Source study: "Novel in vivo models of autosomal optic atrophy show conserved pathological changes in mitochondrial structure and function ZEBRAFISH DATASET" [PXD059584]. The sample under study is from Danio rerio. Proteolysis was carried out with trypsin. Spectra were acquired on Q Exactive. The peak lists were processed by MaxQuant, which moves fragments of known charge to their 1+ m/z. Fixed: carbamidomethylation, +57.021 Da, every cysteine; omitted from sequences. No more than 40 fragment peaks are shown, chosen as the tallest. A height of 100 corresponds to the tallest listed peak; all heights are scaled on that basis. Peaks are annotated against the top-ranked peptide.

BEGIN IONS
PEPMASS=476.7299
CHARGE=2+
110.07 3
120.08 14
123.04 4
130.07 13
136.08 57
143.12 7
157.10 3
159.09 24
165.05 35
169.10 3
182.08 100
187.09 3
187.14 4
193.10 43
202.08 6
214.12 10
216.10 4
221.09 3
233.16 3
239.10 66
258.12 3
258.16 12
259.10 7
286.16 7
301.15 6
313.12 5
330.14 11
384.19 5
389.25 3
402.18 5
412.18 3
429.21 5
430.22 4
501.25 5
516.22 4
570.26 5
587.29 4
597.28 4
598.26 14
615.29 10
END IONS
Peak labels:
136.08,immonium Y
157.10,internal VG
159.09,immonium W
182.08,y(1)
202.08,internal NS
214.12,b(2)
216.10,internal SGA
221.09,y(2)-H2O
239.10,y(2)
258.12,internal AW
258.16,internal WV-CO
259.10,internal NSG
286.16,internal WV
301.15,b(3)
330.14,internal NSGA
402.18,internal SGAW
412.18,b(5)-NH3
429.21,b(5)
587.29,a(6)
597.28,b(6)-H2O
598.26,b(6)-NH3
615.29,b(6)
Plausible peptides:
* VNSGAWVGY (prob. 0.99)
Mods: none
Mass error: +0.2 ppm
Cleavages seen: 6 of 8
Neutral mass: 951.445 Da
Peptide ends: one end was not made by the enzyme
Residues the ladder does not order: V1-N2, G4-A5